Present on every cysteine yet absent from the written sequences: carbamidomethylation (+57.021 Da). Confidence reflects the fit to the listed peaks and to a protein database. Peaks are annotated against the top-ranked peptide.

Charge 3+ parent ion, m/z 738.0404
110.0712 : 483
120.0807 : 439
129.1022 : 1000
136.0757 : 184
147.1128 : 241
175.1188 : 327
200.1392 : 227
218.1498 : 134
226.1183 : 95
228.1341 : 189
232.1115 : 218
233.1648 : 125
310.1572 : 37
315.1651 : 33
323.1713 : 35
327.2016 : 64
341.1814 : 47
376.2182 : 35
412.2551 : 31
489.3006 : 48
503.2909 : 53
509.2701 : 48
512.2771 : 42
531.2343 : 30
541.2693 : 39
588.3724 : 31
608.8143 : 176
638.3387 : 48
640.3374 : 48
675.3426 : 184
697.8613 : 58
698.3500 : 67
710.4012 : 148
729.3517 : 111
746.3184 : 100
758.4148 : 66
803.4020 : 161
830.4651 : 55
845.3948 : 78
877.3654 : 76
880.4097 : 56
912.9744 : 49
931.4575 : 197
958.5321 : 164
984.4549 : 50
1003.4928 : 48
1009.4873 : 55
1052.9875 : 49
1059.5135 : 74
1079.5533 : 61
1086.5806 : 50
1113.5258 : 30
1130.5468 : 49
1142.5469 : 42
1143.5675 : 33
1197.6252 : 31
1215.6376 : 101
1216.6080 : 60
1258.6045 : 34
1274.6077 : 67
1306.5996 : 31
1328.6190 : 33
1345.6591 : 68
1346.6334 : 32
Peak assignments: y1+ (175.1188), a2+ (200.1392), b2+ (228.1341), internal VAGS (315.1651), b3+ (327.2016), y4+ (503.2909), b5+ (512.2771), b6+ (640.3374), y6+ (675.3426), y7+ (803.4020), y8+ (931.4575), y9+ (1059.5135), y10-NH3+ (1113.5258), y10+ (1130.5468), y12+ (1274.6077), y13-NH3+ (1328.6190), y13+ (1345.6591)
Interpretation: NLVNAQQVAGSAQQQGDQSIR [very high]
Precursor mass error: +0.1 ppm; Matched intensity: 26%; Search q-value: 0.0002; Taxon: Homo sapiens; Order taken from the database: N1-L2, N4-A5, Q7-V8, G10-S11, G16-D17, Q18-I20

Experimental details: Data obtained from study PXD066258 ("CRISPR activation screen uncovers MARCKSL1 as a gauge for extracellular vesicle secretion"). The sample was obtained from Homo sapiens. Digestion enzyme: trypsin. The technique used to fragment the peptides was HCD.